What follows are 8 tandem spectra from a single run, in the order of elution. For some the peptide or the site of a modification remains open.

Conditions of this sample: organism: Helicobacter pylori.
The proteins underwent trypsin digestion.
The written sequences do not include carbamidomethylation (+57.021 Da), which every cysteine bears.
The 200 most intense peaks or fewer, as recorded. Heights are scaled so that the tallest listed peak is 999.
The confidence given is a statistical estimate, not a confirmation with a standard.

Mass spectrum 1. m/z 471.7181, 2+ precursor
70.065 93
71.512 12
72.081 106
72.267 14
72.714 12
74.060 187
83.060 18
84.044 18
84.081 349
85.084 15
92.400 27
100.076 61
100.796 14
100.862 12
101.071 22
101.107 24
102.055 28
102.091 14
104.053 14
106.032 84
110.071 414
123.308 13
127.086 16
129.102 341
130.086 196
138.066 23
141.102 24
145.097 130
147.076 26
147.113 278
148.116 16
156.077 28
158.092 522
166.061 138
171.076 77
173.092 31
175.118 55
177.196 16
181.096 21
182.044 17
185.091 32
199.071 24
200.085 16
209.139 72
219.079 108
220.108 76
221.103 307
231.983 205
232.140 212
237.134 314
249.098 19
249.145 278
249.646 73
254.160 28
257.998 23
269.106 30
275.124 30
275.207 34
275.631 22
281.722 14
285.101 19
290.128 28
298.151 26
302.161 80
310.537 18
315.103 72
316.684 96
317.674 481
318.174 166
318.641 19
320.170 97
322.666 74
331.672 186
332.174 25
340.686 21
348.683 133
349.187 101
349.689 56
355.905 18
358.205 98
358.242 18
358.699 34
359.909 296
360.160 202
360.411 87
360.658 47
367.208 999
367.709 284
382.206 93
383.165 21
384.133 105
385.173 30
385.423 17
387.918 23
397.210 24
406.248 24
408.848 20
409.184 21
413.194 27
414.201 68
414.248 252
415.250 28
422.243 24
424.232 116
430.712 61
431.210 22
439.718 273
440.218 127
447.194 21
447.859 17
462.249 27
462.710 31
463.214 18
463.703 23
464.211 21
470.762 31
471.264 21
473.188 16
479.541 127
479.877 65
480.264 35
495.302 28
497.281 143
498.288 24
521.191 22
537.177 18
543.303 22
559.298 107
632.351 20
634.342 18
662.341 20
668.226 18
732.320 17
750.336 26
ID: DMHHM[+15.9949]KK
Confidence: 0.95
PTMs: oxidation on M5 | Matched intensity: 27% | Protein's organism: Helicobacter pylori | Precursor neutral mass: 941.422 Da
Fragment assignments: K-NH3 immonium (84.081) | K-NH3 immonium iso1 (85.084) | K immonium (101.107) | M immonium (104.053) | H immonium (110.071) | y_1-H2O (129.102) | y_1-NH3 (130.086) | y_1 (147.113) | y_1 iso1 (148.116) | a_2 (219.079) | y_2 (275.207) | y_5-CH4SO^2+ (316.684) | y_5^2+ (348.683) | y_5^2+ iso1 (349.187) | y_5^2+ iso2 (349.689) | y_3-CH4SO (358.242) | y_6-CH4SO^2+ (382.206) | b_3 (384.133) | y_6^2+ (414.201) | y_3 (422.243) | p-CH4SO^2+ (439.718) | p-CH4SO^2+ iso1 (440.218) | p-H2O^2+ (462.710) | p-H2O^2+ iso1 (463.214) | y_4-CH4SO (495.302) | b_4 (521.191) | y_4 (559.298) | b_5 (668.226) | b_6-CH4SO (732.320)

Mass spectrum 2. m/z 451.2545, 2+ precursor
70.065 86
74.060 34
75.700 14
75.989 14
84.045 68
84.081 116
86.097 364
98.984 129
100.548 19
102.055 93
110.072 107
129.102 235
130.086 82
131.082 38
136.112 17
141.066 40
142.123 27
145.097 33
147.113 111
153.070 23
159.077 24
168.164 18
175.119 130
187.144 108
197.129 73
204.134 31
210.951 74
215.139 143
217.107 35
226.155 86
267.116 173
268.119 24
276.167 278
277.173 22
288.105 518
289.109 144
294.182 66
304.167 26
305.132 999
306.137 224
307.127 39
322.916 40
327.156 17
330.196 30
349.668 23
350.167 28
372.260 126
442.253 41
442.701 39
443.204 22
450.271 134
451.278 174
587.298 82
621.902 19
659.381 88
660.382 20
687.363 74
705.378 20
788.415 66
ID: no peptide assigned
Precursor neutral mass: 900.494 Da

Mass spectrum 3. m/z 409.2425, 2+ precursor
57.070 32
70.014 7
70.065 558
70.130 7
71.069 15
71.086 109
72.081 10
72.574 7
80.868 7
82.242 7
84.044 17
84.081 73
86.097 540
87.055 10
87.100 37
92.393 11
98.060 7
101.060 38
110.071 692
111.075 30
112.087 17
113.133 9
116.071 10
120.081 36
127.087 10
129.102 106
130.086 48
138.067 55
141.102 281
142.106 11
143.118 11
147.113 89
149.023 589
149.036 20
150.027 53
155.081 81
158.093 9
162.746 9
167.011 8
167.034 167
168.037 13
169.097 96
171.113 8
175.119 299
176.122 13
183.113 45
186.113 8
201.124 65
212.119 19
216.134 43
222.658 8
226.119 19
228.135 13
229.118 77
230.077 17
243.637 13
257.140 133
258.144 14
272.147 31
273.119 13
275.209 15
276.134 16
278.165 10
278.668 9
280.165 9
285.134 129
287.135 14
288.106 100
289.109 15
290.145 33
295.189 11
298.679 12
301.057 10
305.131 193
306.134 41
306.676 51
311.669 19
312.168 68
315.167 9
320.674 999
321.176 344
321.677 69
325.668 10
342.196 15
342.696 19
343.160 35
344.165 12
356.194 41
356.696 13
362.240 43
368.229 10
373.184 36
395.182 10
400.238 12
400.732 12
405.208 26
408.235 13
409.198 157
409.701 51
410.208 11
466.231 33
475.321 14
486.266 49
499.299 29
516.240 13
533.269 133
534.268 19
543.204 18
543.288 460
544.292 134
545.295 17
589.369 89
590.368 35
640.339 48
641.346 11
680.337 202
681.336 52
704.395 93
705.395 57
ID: LDNLSKK
Confidence: 0.85
Other contenders: anything else 0.15
PTMs: none | Matched intensity: 17% | Protein's organism: Helicobacter pylori | Precursor neutral mass: 816.470 Da
Fragment assignments: K-NH3 immonium (84.081) | L/I immonium (86.097) | N immonium (87.055) | L/I immonium iso1 (87.100) | y_1-H2O (129.102) | y_1-NH3 (130.086) | y_1 (147.113) | a_2 (201.124) | b_2 (229.118) | y_2 (275.209) | y_5^2+ (295.189) | a_3 (315.167) | b_3 (343.160) | b_3 iso1 (344.165) | y_3 (362.240) | p-H2O^2+ (400.238) | p-NH3^2+ (400.732) | y_4 (475.321) | y_5 (589.369) | y_5 iso1 (590.368) | y_6 (704.395) | y_6 iso1 (705.395)

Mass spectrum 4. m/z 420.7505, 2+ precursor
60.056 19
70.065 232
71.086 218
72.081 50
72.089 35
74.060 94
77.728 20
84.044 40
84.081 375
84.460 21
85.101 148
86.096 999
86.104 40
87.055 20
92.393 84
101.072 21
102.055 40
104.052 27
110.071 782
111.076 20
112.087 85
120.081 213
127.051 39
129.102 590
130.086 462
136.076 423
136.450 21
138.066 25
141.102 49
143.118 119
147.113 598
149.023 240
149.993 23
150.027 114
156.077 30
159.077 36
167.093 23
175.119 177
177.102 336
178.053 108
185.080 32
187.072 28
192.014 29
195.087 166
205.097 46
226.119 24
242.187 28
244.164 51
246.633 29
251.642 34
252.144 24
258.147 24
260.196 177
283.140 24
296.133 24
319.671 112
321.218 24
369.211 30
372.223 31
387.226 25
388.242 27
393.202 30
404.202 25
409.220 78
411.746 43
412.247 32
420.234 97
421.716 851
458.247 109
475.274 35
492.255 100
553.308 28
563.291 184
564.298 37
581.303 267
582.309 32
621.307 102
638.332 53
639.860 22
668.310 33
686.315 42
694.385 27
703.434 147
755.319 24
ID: HGTITALK
Confidence: 0.85
Other contenders: anything else 0.15
PTMs: none | Matched intensity: 52% | Precursor neutral mass: 839.486 Da
Fragment assignments: T immonium (74.060) | K-NH3 immonium (84.081) | L/I immonium (86.096) | H immonium (110.071) | H immonium iso1 (111.076) | y_1-H2O (129.102) | y_1-NH3 (130.086) | y_1 (147.113) | internal GT (159.077) | a_2 (167.093) | b_2 (195.087) | y_2-H2O (242.187) | b_5-H2O^2+ (246.633) | y_2 (260.196) | b_3 (296.133) | internal TITA (387.226) | b_4 (409.220) | p-H2O^2+ (411.746) | p-H2O^2+ iso1 (412.247) | b_5-H2O (492.255) | a_6 (553.308) | b_6-H2O (563.291) | b_6-H2O iso1 (564.298) | b_6 (581.303) | b_6 iso1 (582.309) | b_7 (694.385) | y_7 (703.434)

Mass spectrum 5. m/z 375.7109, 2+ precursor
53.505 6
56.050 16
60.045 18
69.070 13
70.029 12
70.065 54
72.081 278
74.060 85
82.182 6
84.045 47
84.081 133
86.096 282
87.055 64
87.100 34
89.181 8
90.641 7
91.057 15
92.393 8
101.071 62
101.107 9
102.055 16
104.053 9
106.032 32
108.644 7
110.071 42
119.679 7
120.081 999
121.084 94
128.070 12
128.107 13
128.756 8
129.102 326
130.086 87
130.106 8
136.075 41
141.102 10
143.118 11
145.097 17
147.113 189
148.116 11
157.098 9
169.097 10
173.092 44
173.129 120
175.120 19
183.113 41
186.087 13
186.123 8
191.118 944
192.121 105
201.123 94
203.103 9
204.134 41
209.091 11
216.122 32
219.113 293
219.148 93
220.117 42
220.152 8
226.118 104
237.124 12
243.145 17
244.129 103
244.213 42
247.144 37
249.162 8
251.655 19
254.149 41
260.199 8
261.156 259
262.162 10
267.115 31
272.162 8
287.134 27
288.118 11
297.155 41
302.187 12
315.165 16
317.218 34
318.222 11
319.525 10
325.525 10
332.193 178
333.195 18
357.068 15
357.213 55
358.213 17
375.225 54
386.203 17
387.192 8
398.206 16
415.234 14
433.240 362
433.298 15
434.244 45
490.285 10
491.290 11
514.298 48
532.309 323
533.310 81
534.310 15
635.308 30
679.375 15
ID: AFVTANK
Confidence: 0.98
PTMs: none | Matched intensity: 79% | Protein's organism: Helicobacter pylori | Precursor neutral mass: 749.407 Da
Fragment assignments: V immonium (72.081) | T immonium (74.060) | K-NH3 immonium (84.081) | N immonium (87.055) | K immonium (101.107) | F immonium (120.081) | F immonium iso1 (121.084) | y_1-H2O (129.102) | y_1-NH3 (130.086) | y_1-H2O iso1 (130.106) | internal TA-CO (145.097) | y_1 (147.113) | y_1 iso1 (148.116) | internal TA (173.092) | internal VT-CO (173.129) | internal VT-H2O (183.113) | internal AN (186.087) | a_2 (191.118) | a_2 iso1 (192.121) | internal VT (201.123) | b_2 (219.113) | internal FV-CO (219.148) | b_2 iso1 (220.117) | internal FV-CO iso1 (220.152) | y_2-H2O (243.145) | y_2-NH3 (244.129) | internal FV (247.144) | internal VTA-H2O (254.149) | y_2 (261.156) | y_2 iso1 (262.162) | internal VTA (272.162) | internal TAN (287.134) | y_3-NH3 (315.165) | y_3 (332.193) | y_3 iso1 (333.195) | internal VTAN (386.203) | y_4-H2O (415.234) | y_4 (433.240) | y_4 iso1 (434.244) | y_5-H2O (514.298) | y_5 (532.309) | y_5 iso1 (533.310) | y_5 iso2 (534.310) | y_6 (679.375)

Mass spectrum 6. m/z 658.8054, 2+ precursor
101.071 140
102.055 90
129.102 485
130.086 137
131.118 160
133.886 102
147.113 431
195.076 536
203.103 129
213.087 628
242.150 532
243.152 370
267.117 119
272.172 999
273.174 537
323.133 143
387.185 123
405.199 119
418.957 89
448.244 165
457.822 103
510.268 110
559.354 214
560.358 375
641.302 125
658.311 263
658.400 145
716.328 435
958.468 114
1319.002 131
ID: unknown
Precursor neutral mass: 1315.596 Da

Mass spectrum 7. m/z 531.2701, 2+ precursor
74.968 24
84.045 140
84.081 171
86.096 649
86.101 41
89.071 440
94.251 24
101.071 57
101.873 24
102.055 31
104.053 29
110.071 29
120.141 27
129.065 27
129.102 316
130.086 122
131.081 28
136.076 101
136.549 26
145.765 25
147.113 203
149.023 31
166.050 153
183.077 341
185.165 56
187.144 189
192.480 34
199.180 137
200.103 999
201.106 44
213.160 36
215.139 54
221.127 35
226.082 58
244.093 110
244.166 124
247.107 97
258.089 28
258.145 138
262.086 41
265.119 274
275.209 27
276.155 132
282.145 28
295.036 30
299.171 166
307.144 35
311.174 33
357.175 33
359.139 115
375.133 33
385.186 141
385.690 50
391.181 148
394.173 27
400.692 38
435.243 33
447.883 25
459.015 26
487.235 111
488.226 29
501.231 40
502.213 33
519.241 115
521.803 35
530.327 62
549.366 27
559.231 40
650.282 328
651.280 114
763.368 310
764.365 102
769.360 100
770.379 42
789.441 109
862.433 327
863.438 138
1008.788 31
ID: AQVIMQDEK
Confidence: 0.99
PTMs: none | Matched intensity: 65% | Protein's organism: Helicobacter pylori | Precursor neutral mass: 1060.526 Da
Fragment assignments: E-H2O immonium (84.045) | K-NH3 immonium (84.081) | L/I immonium (86.096) | Q immonium (101.071) | E immonium (102.055) | M immonium (104.053) | y_1-H2O (129.102) | y_1-NH3 (130.086) | y_1 (147.113) | b_2-NH3 (183.077) | internal VI-CO (185.165) | b_2 (200.103) | b_2 iso1 (201.106) | internal VI (213.160) | internal QD (244.093) | y_2-H2O (258.145) | y_2 (276.155) | b_3-NH3 (282.145) | b_3 (299.171) | internal MQD (375.133) | y_3 (391.181) | y_8-NH3^2+ (487.235) | y_4-H2O (501.231) | y_4-NH3 (502.213) | y_4 (519.241) | y_5 (650.282) | y_5 iso1 (651.280) | y_6 (763.368) | y_6 iso1 (764.365) | b_7-NH3 (769.360) | y_7 (862.433) | y_7 iso1 (863.438)

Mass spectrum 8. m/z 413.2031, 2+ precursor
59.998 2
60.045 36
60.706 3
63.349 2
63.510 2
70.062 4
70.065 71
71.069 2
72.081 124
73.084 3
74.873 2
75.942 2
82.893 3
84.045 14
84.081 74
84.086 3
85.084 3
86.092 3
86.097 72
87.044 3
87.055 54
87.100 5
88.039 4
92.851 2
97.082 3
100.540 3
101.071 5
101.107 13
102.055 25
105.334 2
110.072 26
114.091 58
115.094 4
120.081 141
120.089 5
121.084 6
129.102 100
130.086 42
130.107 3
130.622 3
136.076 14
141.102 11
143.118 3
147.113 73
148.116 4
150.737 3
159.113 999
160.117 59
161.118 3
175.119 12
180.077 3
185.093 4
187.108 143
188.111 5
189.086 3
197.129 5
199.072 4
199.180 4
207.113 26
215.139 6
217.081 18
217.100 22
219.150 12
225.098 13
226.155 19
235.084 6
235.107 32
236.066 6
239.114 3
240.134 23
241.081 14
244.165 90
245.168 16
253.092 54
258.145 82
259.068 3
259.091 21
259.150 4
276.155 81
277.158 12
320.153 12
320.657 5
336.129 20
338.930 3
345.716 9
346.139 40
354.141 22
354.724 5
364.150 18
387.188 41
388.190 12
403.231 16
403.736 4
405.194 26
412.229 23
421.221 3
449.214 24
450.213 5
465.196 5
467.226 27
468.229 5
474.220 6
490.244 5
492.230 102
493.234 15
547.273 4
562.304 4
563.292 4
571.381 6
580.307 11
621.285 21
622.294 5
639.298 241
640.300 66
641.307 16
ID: SVFSEEK
Confidence: 0.90
PTMs: none | Matched intensity: 76% | Protein's organism: Helicobacter pylori | Precursor neutral mass: 824.392 Da
Fragment assignments: a_1 (60.045) | V immonium (72.081) | V immonium iso1 (73.084) | E-H2O immonium (84.045) | K-NH3 immonium (84.081) | K-NH3 immonium iso1 (85.084) | K immonium (101.107) | E immonium (102.055) | F immonium (120.081) | F immonium iso1 (121.084) | y_1-H2O (129.102) | y_1-NH3 (130.086) | y_1-H2O iso1 (130.107) | y_1 (147.113) | y_1 iso1 (148.116) | a_2 (159.113) | a_2 iso1 (160.117) | a_2 iso2 (161.118) | b_2 (187.108) | b_2 iso1 (188.111) | internal SE-CO (189.086) | internal SE-H2O (199.072) | internal FS-CO (207.113) | internal SE (217.081) | internal FS (235.107) | internal EE-H2O (241.081) | y_2-H2O (258.145) | internal EE (259.091) | y_2-H2O iso1 (259.150) | y_2 (276.155) | y_2 iso1 (277.158) | y_5^2+ (320.153) | y_5^2+ iso1 (320.657) | internal FSE-H2O (346.139) | internal FSE (364.150) | y_3-H2O (387.188) | y_3-H2O iso1 (388.190) | y_3 (405.194) | y_4-H2O (474.220) | y_4 (492.230) | y_4 iso1 (493.234) | y_5-H2O (621.285) | y_5-H2O iso1 (622.294) | y_5 (639.298) | y_5 iso1 (640.300) | y_5 iso2 (641.307)